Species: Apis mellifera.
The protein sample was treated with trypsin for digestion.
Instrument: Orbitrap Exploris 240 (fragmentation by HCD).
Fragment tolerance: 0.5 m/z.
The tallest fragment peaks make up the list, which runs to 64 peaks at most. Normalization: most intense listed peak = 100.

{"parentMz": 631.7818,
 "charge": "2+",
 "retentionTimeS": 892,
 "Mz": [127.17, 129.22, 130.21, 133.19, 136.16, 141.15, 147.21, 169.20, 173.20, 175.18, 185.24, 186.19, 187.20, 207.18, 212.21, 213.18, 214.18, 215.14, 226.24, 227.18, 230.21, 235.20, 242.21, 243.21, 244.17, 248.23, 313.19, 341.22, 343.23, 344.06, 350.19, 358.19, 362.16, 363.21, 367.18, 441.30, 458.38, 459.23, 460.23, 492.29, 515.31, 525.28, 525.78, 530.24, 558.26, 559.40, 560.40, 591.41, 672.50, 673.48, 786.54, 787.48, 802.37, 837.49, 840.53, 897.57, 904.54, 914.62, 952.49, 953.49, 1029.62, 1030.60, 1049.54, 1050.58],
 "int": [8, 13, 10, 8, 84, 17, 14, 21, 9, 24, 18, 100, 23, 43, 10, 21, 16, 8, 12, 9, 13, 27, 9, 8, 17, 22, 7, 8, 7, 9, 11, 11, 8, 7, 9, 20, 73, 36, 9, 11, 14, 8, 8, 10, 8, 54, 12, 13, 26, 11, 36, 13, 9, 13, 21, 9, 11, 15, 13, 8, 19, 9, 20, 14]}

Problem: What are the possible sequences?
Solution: NVPDMDVEDTK
Chance of being right: 99%
Other possibilities: none close

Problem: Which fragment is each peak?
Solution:
- a2, 186.19
- b6, 672.50
- y2, 248.23
- y9, 1049.54
- y9 iso1, 1050.58
- y1, 147.21
- y8, 952.49
- y2-H2O, 230.21
- y1-H2O, 129.22
- y7, 837.49
- y5, 591.41
- y4, 492.29
- b6 iso1, 673.48
- y9^2, 525.28
- y8 iso1, 953.49

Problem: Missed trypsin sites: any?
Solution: None were missed.

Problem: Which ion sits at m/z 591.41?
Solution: m/z 591.41 is y5: the last 5 residues (VEDTK), charge 1+.